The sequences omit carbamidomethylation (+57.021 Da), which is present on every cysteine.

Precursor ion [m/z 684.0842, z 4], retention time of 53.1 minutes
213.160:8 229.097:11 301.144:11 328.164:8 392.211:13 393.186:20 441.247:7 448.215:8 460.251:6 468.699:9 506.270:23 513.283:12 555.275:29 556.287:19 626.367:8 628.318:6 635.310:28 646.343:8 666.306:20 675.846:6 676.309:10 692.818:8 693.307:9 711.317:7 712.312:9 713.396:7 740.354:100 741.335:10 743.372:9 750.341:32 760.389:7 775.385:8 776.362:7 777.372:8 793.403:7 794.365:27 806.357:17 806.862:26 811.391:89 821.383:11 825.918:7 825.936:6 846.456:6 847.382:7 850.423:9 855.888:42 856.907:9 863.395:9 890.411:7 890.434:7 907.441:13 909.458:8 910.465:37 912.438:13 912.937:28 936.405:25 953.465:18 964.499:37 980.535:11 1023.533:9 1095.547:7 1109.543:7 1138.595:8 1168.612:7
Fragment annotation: 392.211: y4, 555.275: y5 +Y, 740.354: y7 +GQ, 811.391: y8 +A, 910.465: y9 +V, 1023.533: y10 +L, 675.846: y13^2 +PMV, 825.936: y16^2 +DGK, 393.186: b4, 506.270: b5 +L, 635.310: b6 +E, 750.341: b7 +D, 821.383: b8 +A, 936.405: b9 +D, 468.699: b9^2, 806.357: b15^2, 855.888: b16^2 +V, 912.438: b17^2 +L, 666.306: y6-NH3, 794.365: y8-NH3, 847.382: b16-NH3^2, 953.465: b18-NH3^2, 213.160: int. VL, 448.215: int. FDGK, 806.862: b15^2 M+1, 912.937: b17^2 M+1
Sequences that fit:
#1 HSPALEDADFDGKPMVLVAGQYSTGK: firm, 99%
Modifications: none; Formula: C120H185N31O40S; Precursor mass error: -1.4 ppm; Share of listed intensity explained: 65%; Bonds covered: 15 of 25; Protein's organism: Homo sapiens; Stretches of unproven order: H1-A4, D11-K13, P14-M15, G20-Q21, S23-K26

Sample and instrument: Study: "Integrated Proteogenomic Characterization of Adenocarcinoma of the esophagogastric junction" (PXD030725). Sample organism: Homo sapiens. Sample conditions: material: esophagogastric junction tissue. The digestion used trypsin. Instrument = autoflex.